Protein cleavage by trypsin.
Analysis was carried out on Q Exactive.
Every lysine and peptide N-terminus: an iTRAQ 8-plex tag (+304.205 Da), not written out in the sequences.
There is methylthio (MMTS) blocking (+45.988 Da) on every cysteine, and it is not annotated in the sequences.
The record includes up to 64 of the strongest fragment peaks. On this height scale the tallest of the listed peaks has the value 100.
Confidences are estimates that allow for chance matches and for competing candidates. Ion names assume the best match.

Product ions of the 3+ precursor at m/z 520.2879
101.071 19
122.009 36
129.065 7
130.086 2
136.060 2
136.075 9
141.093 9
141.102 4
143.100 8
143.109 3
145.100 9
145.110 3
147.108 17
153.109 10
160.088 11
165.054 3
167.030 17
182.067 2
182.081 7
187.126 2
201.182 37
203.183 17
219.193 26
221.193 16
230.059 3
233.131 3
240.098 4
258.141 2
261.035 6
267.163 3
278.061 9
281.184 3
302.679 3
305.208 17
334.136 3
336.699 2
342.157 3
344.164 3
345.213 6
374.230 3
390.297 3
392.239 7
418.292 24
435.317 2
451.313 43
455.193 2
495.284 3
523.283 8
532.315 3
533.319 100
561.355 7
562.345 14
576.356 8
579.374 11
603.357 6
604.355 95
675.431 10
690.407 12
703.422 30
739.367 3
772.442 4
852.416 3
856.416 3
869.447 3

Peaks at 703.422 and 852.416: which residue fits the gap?
Gap of 148.994 observed, consistent with residue mass 148.997 for cysteine (C) with methylthio (MMTS) blocking.

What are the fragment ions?
451.313 is y1, 579.374 is y2, 856.416 is y4, 418.292 is b1, 533.319 is b2, 604.355 is b3, 703.422 is b4, 852.416 is b5, 562.345 is y2-NH3, 690.407 is y3-NH3, 390.297 is a1, 576.356 is a3, 675.431 is a4, 278.061 is int CQ, 101.071 is immonium Q, 305.208 is cleaved tag

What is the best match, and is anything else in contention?
  LDAVCQQK | very strong